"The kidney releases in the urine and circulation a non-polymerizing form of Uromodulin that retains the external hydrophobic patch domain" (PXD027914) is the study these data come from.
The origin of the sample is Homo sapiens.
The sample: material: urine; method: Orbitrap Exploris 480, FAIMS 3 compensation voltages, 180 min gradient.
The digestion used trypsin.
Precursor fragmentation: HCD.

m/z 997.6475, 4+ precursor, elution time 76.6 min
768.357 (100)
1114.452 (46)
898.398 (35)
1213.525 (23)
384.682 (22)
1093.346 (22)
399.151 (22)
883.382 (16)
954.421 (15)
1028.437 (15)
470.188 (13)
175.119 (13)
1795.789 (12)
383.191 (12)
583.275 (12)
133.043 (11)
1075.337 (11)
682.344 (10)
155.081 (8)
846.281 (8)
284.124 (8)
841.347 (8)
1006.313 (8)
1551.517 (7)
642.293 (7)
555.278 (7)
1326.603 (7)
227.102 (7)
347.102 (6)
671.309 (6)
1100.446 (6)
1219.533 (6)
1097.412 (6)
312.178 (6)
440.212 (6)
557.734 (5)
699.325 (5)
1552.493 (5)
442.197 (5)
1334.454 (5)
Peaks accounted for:
- 175.119: y1 +R
- 312.178: y2 +H
- 671.309: y5 +C[Carbamidomethyl]QA
- 768.357: y6 +P
- 384.682: y6^2+
- 883.382: y7 +D
- 442.197: y7^2+
- 954.421: y8 +A
- 1114.452: y9 +C[Carbamidomethyl]
- 557.734: y9^2+
- 1213.525: y10 +V
- 1326.603: y11 +L
- 699.325: y12^2+ +A
- 1795.789: y16
- 898.398: y16^2+
- 846.281: b7
- 1006.313: b8 +C[Carbamidomethyl]
- 1093.346: b9 +S
- 1334.454: b12 +PGS
- 1551.517: b14 +C[Carbamidomethyl]G
- 1075.337: b9-H2O
- 155.081: internal PG
- 227.102: internal PE
- 284.124: internal PEG
- 347.102: internal C[Carbamidomethyl]AD
- 383.191: internal PGLD
- 399.151: internal PEGD
- 470.188: internal PEGDA
- 583.275: internal PEGDAL
- 642.293: internal PGLDC[Carbamidomethyl]V
- 133.043: imm(C(cam))
Best candidate: GDGW[Trp->Kynurenin]HC[Carbamidomethyl]EC[Carbamidomethyl]SPGSC[Carbamidomethyl]GPGLDC[Carbamidomethyl]VPEGDALVC[Carbamidomethyl]ADPC[Carbamidomethyl]QAHR, probability 35%; or other, probability 65%